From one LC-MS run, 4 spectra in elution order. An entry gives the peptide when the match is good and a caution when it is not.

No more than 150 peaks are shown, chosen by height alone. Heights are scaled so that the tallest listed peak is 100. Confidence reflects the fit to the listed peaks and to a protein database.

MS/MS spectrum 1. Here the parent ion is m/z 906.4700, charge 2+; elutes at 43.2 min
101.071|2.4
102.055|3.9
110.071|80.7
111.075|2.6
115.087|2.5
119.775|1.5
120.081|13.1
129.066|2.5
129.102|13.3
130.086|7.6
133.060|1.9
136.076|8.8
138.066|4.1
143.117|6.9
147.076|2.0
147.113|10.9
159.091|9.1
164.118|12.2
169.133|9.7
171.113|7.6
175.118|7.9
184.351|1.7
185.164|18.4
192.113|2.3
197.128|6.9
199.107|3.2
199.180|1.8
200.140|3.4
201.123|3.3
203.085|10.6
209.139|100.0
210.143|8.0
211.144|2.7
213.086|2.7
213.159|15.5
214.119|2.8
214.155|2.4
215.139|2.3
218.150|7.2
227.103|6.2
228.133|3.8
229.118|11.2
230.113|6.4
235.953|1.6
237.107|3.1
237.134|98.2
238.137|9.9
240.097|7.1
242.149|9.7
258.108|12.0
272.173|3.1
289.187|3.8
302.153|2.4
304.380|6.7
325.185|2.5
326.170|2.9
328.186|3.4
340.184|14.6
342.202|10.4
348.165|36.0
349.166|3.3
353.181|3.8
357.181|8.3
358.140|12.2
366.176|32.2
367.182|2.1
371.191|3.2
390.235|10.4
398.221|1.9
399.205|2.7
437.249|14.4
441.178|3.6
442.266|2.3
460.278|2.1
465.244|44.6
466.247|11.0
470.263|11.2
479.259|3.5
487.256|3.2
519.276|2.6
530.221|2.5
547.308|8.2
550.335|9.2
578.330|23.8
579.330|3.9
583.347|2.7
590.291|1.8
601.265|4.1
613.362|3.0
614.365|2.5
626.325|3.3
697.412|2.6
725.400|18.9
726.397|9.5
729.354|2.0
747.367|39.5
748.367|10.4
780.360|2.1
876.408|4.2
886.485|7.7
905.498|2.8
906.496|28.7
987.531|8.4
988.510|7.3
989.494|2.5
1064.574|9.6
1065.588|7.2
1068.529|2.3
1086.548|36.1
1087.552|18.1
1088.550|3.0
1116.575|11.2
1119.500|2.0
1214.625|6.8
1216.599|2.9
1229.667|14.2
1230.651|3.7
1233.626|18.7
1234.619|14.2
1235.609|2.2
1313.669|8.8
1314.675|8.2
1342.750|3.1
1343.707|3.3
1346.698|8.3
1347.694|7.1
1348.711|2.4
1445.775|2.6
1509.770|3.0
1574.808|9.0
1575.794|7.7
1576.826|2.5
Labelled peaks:
y1	147.113
y2	218.150
y3	289.187
y4	390.235
y5	519.276
y7	747.367
y8	876.408
y9	989.494
y10	1086.548
y11	1233.626
y12	1346.698
y13	1445.775
y14	1574.808
b2	237.134
b3	366.176
b4	465.244
b5	578.330
b6	725.400
b9	1064.574
y1-H2O	129.102
y1-NH3	130.086
y2-H2O	200.140
y2-NH3	201.123
y7-H2O	729.354
y10-H2O	1068.529
y11-NH3	1216.599
b3-H2O	348.165
a2	209.139
a4	437.249
a5	550.335
int VI-CO	185.164
int EP-CO	199.107
int PL	211.144
int VI	213.159
int EP	227.103
int VE	229.118
int VEV	328.186
int PLE	340.184
int EVI	342.202
int EPM	358.140
int FPLE	487.256
int PMETAA	601.265
imm E	102.055
imm H	110.071
imm F	120.081
imm H isotope	111.075
a2 isotope	210.143
b2 isotope	238.137
b3-H2O isotope	349.166
b3 isotope	367.182
b4 isotope	466.247
b5 isotope	579.330
b6 isotope	726.397
y7 isotope	748.367
y10 isotope	1087.552
y10 2nd isotope	1088.550
y11 isotope	1234.619
y12 isotope	1347.694
Hits: {"HVEVIFPLEPMETAAK with an M+1 precursor": 0.99}
Formula: C83H131N19O24S
Intensity explained: 70%
From protein: FAD-binding PCMH-type domain-containing protein (PCOR1329_LOCUS17211, A0ABN9R364)
Neutral mass: 1810.925 Da (M+1 peak)
Stretches of unproven order: H1-V2, P10-M11

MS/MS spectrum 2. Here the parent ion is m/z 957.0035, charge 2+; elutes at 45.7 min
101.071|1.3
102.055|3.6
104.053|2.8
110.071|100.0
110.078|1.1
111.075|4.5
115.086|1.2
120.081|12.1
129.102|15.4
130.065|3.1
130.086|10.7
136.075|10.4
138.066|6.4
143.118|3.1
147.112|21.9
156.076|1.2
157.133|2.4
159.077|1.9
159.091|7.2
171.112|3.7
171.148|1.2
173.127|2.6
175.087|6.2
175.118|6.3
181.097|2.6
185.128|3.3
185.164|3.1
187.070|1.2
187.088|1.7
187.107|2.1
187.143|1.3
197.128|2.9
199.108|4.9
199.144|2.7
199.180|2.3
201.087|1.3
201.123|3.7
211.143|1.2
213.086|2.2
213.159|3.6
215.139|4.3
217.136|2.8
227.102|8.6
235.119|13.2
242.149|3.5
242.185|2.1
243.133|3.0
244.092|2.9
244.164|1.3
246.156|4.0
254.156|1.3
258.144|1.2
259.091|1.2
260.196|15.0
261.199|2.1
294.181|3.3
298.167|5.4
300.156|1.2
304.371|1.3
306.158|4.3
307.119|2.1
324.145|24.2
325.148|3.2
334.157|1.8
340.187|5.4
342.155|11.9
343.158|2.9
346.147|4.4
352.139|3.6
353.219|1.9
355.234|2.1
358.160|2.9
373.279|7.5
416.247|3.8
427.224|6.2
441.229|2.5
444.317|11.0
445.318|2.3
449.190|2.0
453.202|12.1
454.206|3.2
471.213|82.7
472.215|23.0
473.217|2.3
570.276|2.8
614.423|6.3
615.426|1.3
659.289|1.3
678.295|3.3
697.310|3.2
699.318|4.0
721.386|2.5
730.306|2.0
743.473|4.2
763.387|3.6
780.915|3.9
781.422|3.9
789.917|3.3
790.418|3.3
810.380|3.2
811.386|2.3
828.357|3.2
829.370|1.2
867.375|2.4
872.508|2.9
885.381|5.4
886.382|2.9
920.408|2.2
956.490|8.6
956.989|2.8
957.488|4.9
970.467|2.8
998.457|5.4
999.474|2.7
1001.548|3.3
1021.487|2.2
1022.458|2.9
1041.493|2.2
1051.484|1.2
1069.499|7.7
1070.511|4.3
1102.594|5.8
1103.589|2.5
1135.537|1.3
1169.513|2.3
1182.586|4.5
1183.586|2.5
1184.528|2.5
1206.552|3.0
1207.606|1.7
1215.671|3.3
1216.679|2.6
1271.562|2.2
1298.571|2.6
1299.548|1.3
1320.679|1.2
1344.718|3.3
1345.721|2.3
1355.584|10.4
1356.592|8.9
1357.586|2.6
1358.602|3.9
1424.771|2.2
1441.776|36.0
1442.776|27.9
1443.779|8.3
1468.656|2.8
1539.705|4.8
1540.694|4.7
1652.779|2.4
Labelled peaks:
y1	147.112
y2	260.196
y3	373.279
y4	444.317
y6	614.423
y7	743.473
y8	872.508
y9	1001.548
y10	1102.594
y11	1215.671
y12	1344.718
y13	1441.776
y13++	721.386
y14++	789.917
b2	334.157
b3	471.213
b5	697.310
b6	810.380
b9	1169.513
b10	1298.571
b11	1355.584
b11++	678.295
b12	1468.656
b13	1539.705
b14	1652.779
y1-H2O	129.102
y1-NH3	130.086
y2-H2O	242.185
y14-H2O++	780.915
b3-H2O	453.202
b8-H2O	1022.458
a2	306.158
prec++	956.490
int GI-CO	143.118
int IA-CO	157.133
int EG-CO	159.077
int GI	171.112
int IA	185.128
int EG	187.070
int LT-CO	187.143
int LT-H2O	197.128
int PE-CO	199.108
int LT	215.139
int PE	227.102
int HP	235.119
int GIA	242.149
int EL	243.133
int EE	259.091
int EGI	300.156
int WH	324.145
int PEL	340.187
int GIAL	355.234
int PELT	441.229
int PELTE	570.276
int PELTEE	699.318
imm E	102.055
imm H	110.071
imm F	120.081
imm W	159.091
imm H isotope	111.075
y2 isotope	261.199
int WH isotope	325.148
y4 isotope	445.318
b3-H2O isotope	454.206
b3 isotope	472.215
b3 2nd isotope	473.217
y6 isotope	615.426
y14-H2O++ isotope	781.422
y14++ isotope	790.418
b6 isotope	811.386
prec++ isotope	956.989
prec++ 2nd isotope	957.488
y10 isotope	1103.589
y11 isotope	1216.679
y12 isotope	1345.721
b11 isotope	1356.592
b11 2nd isotope	1357.586
y13 isotope	1442.776
y13 2nd isotope	1443.779
Hits: {"FWHPELTEEEGIALIK with an M+1 precursor": 0.99}
Formula: C90H134N20O26
Intensity explained: 75%
From protein: Proteasome subunit beta (PCOR1329_LOCUS5335, A0ABN9PRK6)
Neutral mass: 1911.992 Da (M+1 peak)
Stretches of unproven order: F1-W2

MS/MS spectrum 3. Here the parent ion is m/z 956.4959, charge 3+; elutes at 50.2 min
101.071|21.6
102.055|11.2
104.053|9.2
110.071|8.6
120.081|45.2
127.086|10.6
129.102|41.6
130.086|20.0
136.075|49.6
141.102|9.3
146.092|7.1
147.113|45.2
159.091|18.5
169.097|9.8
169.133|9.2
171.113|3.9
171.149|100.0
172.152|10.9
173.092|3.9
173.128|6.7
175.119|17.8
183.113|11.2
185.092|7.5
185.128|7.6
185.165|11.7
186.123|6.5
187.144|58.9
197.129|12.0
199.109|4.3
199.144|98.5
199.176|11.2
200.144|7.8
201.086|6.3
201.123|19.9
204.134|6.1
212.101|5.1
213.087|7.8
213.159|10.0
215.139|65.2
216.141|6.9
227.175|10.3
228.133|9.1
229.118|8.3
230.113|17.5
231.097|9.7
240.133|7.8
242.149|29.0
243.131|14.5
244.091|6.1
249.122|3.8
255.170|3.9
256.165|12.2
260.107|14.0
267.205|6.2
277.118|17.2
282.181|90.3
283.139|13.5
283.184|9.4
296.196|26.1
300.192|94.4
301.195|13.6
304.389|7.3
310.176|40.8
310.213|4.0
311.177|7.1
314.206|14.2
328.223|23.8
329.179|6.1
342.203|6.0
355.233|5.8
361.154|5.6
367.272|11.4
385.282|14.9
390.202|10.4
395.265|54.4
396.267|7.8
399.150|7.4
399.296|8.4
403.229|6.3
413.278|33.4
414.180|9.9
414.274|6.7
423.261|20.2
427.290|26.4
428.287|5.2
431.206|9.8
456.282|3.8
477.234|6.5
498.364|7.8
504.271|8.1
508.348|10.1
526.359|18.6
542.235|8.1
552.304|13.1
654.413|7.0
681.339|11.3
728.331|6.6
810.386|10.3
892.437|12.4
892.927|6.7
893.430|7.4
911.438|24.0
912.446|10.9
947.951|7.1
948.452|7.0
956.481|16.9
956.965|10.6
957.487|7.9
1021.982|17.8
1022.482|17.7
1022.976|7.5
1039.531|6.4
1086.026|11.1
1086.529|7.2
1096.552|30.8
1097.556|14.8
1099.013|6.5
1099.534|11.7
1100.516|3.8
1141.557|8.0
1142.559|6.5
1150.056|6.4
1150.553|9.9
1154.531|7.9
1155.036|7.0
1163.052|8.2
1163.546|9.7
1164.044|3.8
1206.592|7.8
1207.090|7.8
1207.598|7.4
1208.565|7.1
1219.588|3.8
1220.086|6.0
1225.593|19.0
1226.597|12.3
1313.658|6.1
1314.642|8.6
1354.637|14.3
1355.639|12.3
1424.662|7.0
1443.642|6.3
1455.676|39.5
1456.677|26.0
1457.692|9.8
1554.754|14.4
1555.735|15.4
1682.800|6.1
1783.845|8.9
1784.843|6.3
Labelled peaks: -
Hits: not identified
Neutral mass: 2866.466 Da

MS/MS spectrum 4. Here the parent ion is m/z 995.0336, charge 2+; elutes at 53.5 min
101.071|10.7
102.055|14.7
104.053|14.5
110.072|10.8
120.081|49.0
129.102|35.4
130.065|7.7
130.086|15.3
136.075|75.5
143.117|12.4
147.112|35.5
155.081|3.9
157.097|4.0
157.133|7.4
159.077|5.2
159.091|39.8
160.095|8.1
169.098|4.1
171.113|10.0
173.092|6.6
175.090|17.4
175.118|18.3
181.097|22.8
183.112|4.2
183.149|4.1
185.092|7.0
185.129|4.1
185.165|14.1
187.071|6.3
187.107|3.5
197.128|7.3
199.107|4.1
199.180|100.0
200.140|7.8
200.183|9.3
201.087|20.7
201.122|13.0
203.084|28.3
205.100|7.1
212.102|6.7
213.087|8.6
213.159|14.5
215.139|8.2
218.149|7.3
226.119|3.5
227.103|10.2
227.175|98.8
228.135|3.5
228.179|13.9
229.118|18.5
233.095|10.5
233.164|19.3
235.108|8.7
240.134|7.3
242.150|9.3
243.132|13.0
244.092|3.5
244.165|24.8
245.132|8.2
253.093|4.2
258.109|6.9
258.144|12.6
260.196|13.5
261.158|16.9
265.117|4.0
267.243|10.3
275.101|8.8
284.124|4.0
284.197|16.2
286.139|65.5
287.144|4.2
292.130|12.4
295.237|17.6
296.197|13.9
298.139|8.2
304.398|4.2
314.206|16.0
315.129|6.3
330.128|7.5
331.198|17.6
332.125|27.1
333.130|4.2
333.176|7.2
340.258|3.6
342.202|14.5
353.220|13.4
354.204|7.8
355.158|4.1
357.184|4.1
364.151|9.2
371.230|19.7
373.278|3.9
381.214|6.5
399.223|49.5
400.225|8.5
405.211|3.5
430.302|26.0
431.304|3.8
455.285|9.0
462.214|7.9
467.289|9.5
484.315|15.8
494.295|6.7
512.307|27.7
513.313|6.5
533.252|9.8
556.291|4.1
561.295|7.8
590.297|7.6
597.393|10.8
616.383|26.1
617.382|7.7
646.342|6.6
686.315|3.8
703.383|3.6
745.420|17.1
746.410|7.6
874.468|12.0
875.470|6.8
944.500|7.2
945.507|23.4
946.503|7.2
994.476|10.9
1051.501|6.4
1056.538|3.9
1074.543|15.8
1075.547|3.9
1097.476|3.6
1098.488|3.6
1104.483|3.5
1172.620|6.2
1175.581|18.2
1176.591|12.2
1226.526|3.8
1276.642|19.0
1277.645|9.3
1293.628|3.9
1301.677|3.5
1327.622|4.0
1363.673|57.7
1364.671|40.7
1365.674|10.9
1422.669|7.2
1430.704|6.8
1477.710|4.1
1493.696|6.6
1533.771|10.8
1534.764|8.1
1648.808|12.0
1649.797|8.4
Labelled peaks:
y1	147.112
y2	260.196
y3	373.278
y4	430.302
y5	616.383
y6	745.420
y7	874.468
y8	945.507
y9	1074.543
y10	1175.581
y11	1276.642
y12	1363.673
y14	1533.771
y15	1648.808
b2	227.175
b3	340.258
b4	455.285
b5	512.307
y1-H2O	129.102
y1-NH3	130.086
y9-H2O	1056.538
b5-H2O	494.295
a2	199.180
a5	484.315
int GIS-H2O	240.134
int GIS	258.144
int GLI	284.197
int LDG	286.139
int EAE	330.128
int LLD	342.202
int LLDG	399.223
imm E	102.055
imm W	159.091
imm W isotope	160.095
a2 isotope	200.183
b2 isotope	228.179
int LDG isotope	287.144
int LLDG isotope	400.225
y4 isotope	431.304
b5 isotope	513.313
y5 isotope	617.382
y7 isotope	875.470
y8 isotope	946.503
y9 isotope	1075.547
y10 isotope	1176.591
y11 isotope	1277.645
y12 isotope	1364.671
y12 2nd isotope	1365.674
y14 isotope	1534.764
y15 isotope	1649.797
Hits: {"LLLDGISTTEAEEWGLIK with an M+1 precursor": 0.99}
Formula: C90H146N20O30
Intensity explained: 50%
From protein: Uncharacterized protein (PCOR1329_LOCUS85618, A0ABN9YIS1)
Neutral mass: 1988.053 Da (M+1 peak)
Stretches of unproven order: none

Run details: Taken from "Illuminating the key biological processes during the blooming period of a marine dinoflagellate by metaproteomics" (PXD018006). Source organism: Prorocentrum donghaiense. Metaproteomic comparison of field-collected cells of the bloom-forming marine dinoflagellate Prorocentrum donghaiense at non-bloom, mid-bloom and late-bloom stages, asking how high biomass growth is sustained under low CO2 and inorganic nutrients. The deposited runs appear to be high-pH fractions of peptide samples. Recorded for this sample: material: cells (field phytoplankton); setting: coastal sea, dinoflagellate bloom area; extract: tryptic peptides, high-pH reversed-phase fraction. Proteins were digested with trypsin. Instrument and fragmentation method: Q Exactive HF, HCD.